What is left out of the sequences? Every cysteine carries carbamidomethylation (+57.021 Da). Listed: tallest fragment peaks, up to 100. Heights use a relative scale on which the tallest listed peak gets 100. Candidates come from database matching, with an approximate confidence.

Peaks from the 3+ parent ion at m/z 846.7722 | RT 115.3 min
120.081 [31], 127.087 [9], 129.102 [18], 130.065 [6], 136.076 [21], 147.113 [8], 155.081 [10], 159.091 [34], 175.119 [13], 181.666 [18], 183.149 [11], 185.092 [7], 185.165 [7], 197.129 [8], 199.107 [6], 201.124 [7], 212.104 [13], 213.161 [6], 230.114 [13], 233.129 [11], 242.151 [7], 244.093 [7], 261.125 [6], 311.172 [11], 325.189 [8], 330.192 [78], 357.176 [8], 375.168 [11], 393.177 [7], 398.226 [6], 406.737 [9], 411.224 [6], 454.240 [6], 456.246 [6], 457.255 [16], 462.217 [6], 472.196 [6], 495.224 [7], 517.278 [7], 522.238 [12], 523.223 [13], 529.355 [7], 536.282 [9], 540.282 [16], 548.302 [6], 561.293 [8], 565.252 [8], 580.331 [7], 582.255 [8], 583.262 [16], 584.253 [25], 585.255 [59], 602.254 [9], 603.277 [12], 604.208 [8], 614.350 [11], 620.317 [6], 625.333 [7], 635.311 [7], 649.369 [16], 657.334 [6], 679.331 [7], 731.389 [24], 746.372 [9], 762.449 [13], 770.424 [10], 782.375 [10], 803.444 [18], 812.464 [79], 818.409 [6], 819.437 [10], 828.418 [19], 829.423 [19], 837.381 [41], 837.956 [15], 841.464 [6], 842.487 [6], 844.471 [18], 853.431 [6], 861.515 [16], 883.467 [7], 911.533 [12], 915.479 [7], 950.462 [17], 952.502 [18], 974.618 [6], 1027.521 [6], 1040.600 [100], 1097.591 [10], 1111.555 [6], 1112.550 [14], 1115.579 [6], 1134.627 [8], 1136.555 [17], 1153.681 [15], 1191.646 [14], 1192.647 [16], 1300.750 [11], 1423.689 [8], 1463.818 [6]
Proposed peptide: VGAGPLDTAAVCIDTWVPADALVAR, probability 90%
Calculated monoisotopic mass: 2537.2948 Da; Mass error: -0.0 ppm; Organism: Mycobacterium tuberculosis; Precursor neutral mass: 2537.295 Da; Order not shown by the fragments: V1-A10, D14-T15, P18-D20, A21-A24
Identified fragments: 129.102 a(2), 159.091 immonium W, 175.119 y(1), 398.226 y(8)-NH3(2+), 406.737 y(8)(2+), 529.355 y(5), 657.334 y(12)(2+), 812.464 y(8), 853.431 b(10), 911.533 y(9), 952.502 b(11), 1097.591 y(10), 1112.550 b(12), 1423.689 b(15)-H2O
Probably co-isolated: VLDAHILVLCGPIWLGDNSSVMK [z=3] - 147.113 y(1), 213.161 b(2), 536.282 b(5), 649.369 b(6), 762.449 b(7), 837.381 y(8), 861.515 b(8), 950.462 y(9), 1134.627 b(10)

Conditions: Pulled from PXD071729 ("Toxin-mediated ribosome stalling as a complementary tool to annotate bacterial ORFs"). Sample: Mycobacterium tuberculosis H37Rv. The peptides come from proteins digested with trypsin. Instrument = Orbitrap Eclipse.